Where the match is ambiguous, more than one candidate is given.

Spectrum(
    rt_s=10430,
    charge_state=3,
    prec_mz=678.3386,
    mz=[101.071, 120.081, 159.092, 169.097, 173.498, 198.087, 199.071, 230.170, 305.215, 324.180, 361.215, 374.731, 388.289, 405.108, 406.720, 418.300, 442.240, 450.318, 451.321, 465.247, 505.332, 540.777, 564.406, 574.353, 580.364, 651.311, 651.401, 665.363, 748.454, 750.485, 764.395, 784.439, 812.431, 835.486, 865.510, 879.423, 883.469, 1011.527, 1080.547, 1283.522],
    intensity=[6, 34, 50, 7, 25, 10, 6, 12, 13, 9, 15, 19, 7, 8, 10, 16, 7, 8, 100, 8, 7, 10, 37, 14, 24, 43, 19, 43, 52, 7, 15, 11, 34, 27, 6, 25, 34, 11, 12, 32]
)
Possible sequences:
- [TMTpro]-C[Carbamidomethyl]GEIDC[Carbamidomethyl]EDWIK[TMTpro]: high, 99%
Modifications: a TMTpro tag on the N-terminus, carbamidomethylation on C1, carbamidomethylation on C6 and a TMTpro tag on K11; Calculated mass: 2031.9891 Da; Intensity explained: 41%; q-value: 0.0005; Protein match: Bifunctional glutamate/proline--tRNA ligase (Eprs1, Q8CGC7); Observed mass: 2031.994 Da; Residues the ladder does not order: G2-E3, C6-E7
Fragment assignments: 451.321 (y1), 159.092 (immonium W), 651.311 (b3), 564.406 (y2), 1283.522 (b8), 879.423 (b5), 764.395 (b4), 305.215 (intact tag), 465.247 (b1), 405.108 (int(DC[Carbamidomethyl]E)), 750.485 (y3), 865.510 (y4)

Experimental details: This sample is of Mus musculus origin. The protease used was trypsin. Acquired on Orbitrap Fusion with HCD.